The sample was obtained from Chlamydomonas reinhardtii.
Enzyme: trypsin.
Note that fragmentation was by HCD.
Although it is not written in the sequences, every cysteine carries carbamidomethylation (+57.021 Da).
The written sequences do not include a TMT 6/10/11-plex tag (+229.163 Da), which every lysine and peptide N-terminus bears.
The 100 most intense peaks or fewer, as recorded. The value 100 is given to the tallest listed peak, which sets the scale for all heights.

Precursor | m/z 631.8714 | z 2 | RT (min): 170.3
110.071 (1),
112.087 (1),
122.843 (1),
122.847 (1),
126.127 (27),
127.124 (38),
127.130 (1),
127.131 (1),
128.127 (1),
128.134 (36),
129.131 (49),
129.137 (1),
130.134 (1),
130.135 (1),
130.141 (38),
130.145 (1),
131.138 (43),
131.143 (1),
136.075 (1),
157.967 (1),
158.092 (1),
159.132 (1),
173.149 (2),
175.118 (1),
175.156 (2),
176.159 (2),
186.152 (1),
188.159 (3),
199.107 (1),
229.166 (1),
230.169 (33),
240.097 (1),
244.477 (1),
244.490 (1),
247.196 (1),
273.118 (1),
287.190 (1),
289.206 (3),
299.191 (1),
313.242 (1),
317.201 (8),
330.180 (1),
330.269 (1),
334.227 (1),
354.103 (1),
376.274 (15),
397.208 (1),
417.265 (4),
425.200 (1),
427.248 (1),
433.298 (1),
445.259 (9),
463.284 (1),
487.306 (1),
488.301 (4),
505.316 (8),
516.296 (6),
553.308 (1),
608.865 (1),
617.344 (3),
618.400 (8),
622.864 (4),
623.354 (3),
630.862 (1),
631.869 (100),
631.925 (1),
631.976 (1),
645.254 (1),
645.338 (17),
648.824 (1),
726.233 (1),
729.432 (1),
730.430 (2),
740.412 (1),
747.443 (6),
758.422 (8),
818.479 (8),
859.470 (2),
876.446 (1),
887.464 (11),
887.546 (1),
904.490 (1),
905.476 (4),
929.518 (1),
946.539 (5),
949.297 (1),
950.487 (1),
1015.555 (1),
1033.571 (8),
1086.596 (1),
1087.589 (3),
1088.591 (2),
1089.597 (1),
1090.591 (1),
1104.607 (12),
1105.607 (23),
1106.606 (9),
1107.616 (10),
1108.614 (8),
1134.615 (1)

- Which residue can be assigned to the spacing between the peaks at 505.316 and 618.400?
  A residue mass of 113.084, that of leucine or isoleucine (L/I), matches the observed gap of 113.084.

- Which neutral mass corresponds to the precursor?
  1261.728 Da, which is the difference m/z − 1.00728 multiplied by 2.

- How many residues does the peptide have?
  It contains 7 residues.

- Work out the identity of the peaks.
  y1 +K at 376.274; y2 +E at 505.316; y3 +L at 618.400; y4 +E at 747.443; y5 +A at 818.479; y6 +Q at 946.539; b1 +S at 317.201; b2 +Q at 445.259; b3 +A at 516.296; b4 +E at 645.338; b5 +L at 758.422; b6 +E at 887.464; y2-H2O at 487.306; y4-H2O at 729.432; y6-NH3 at 929.518; b2-H2O at 427.248; b5-H2O at 740.412; a1 at 289.206; a2 at 417.265; a3 at 488.301; a4 at 617.344; a5 at 730.430; a6 at 859.470; p-H2O²⁺ at 622.864; p-NH3²⁺ at 623.354; p²⁺ at 631.869; tag ion at 230.169; reporter ion at 126.127; reporter ion at 127.124; reporter ion at 127.130; reporter ion at 127.131; reporter ion at 128.127; reporter ion at 128.134; reporter ion at 129.131; reporter ion at 129.137; reporter ion at 130.134; reporter ion at 130.135; reporter ion at 130.141; reporter ion at 130.145; reporter ion at 131.138; reporter ion at 131.143

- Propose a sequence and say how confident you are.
  SQAELEK
Confidence: 99%

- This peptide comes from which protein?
  WW domain-containing protein (CHLRE_06g278234v5, A0A2K3DP80), residues 827 to 833.

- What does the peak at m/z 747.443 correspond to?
  For m/z 747.443, the assignment is y4: the last 4 residues (ELEK), charge 1+.

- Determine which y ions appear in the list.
  y1, y2, y3, y4, y5 and y6.

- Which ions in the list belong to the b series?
  b1, b2, b3, b4, b5 and b6.